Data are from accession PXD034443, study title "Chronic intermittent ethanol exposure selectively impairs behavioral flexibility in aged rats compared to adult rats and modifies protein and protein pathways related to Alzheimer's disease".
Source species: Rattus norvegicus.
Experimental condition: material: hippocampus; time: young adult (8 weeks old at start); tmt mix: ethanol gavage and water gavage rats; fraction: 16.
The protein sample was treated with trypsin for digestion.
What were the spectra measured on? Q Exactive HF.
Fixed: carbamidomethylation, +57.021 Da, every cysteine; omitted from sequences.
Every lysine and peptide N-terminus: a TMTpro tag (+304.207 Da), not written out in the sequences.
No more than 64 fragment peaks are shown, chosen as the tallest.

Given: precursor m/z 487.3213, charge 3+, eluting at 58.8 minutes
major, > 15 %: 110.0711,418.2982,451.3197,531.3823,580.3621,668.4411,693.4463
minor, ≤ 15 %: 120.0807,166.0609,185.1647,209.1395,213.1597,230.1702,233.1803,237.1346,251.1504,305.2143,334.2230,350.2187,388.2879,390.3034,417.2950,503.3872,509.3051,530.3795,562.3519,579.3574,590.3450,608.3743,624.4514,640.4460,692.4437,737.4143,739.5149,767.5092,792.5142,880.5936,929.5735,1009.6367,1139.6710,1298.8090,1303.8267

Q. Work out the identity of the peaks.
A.
451.3197: y1 +K
580.3621: y2 +E
693.4463: y3 +L
792.5142: y4 +V
929.5735: y5 +H
418.2982: b1 +I
531.3823: b2 +I
668.4411: b3 +H
767.5092: b4 +V
880.5936: b5 +L
1009.6367: b6 +E
562.3519: y2-H2O
390.3034: a1
503.3872: a2
640.4460: a3
739.5149: a4
185.1647: int VL-CO
209.1395: int HV-CO
213.1597: int VL
237.1346: int HV
251.1504: int IH
350.2187: int IHV
110.0711: imm(H)
305.2143: tag ion

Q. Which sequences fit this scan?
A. IIHVLEK
Estimated probability: 0.99
Also possible: nothing close

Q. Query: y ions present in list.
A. y1, y2, y3, y4 and y5.

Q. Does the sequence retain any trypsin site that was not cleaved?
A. It has none.

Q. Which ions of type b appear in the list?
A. b1, b2, b3, b4, b5 and b6.